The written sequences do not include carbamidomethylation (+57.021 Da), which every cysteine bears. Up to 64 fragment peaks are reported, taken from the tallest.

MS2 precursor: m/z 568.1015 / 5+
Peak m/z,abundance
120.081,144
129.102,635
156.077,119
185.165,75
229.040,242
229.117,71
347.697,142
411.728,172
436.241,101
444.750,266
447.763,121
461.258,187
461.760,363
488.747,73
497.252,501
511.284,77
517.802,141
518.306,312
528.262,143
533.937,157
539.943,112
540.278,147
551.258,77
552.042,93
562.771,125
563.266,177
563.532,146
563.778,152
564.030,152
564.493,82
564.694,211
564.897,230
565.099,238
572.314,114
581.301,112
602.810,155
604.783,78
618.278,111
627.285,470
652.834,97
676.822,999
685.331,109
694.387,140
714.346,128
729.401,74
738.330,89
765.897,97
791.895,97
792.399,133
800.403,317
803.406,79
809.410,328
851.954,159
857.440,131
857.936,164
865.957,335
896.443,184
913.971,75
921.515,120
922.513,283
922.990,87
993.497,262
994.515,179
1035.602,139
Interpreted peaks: 129.10: y1-H2O | 347.70: y5(2+) | 436.24: y11(3+) | 488.75: y8-NH3(2+) | 497.25: y8(2+) | 539.94: b14(3+) | 540.28: b14(3+) M+1 | 564.49: prec-H2O(5+) | 564.69: prec-NH3(5+) | 564.90: prec-NH3(5+) M+1 | 565.10: prec-NH3(5+) M+2 | 581.30: y4 | 694.39: y5 | 765.90: b13(2+) | 792.40: y6-NH3 | 800.40: b14-H2O(2+) | 809.41: y6 | 857.44: b15-NH3(2+) | 857.94: b15-NH3(2+) M+1 | 865.96: b15(2+) | 896.44: y7 | 913.97: b16-NH3(2+) | 993.50: y8
Peptide call: KSRSEQLTDRSEISLLPSDIDRYK (probable)
Share of listed intensity explained: 40%; Bonds covered: 8 of 23; Organism: Homo sapiens

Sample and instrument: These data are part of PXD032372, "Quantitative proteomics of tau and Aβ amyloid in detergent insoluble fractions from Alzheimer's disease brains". The specimen is from Homo sapiens. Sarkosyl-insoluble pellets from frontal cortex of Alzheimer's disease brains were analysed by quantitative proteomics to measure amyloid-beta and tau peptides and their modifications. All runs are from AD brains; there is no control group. Sample conditions: material: frontal cortex; clinical group: Alzheimer's disease. enzyme=Lys-N. Instrument: Orbitrap Eclipse; fragmentation: HCD.